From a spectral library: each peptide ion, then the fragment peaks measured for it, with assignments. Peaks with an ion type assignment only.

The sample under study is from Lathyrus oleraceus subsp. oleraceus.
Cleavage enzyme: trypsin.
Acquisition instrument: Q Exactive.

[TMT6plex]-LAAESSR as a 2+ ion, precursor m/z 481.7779
[
• 112.087(8.6) R-NH3 immonium
• 158.093(26.9) y1-NH3
• 175.119(38.7) y1
• 230.170(100.0) tag ion
• 245.125(11.6) y2-NH3
• 262.151(7.5) y2
• 272.124(5.7) int(AAE)
• 315.259(14.1) a1
• 331.173(5.1) y3-H2O
• 332.156(7.2) y3-NH3
• 343.254(23.1) b1
• 349.183(23.7) y3
• 414.292(37.5) b2
• 478.226(4.2) y4
• 485.329(39.9) b3
• 549.263(6.3) y5
• 586.379(8.5) a4
• 614.372(44.7) b4
• 620.301(22.3) y6
• 673.411(6.9) a5
• 683.395(7.3) b5-H2O
• 701.401(18.4) b5
• 962.547(82.4) precursor
]
P(correct): 99%

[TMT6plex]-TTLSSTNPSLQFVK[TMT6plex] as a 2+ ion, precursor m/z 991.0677
[
• 230.170(100.0) tag ion
• 303.222(10.7) a1
• 331.217(16.1) b1
• 376.276(75.4) y1
• 432.264(15.0) b2
• 622.409(20.5) y3
• 632.385(25.8) b4
• 719.415(20.0) b5
• 934.515(19.8) b7
]
P(correct): 90%

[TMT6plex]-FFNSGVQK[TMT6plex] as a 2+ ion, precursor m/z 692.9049
[
• 120.081(4.8) F immonium
• 230.170(100.0) tag ion
• 349.244(24.3) a1
• 376.276(15.5) y1
• 377.238(21.8) b1
• 496.314(10.0) a2
• 504.335(10.8) y2
• 524.306(15.5) b2
• 660.421(8.4) y4
• 782.402(16.0) b5
• 881.476(11.3) b6
]
P(correct): 99%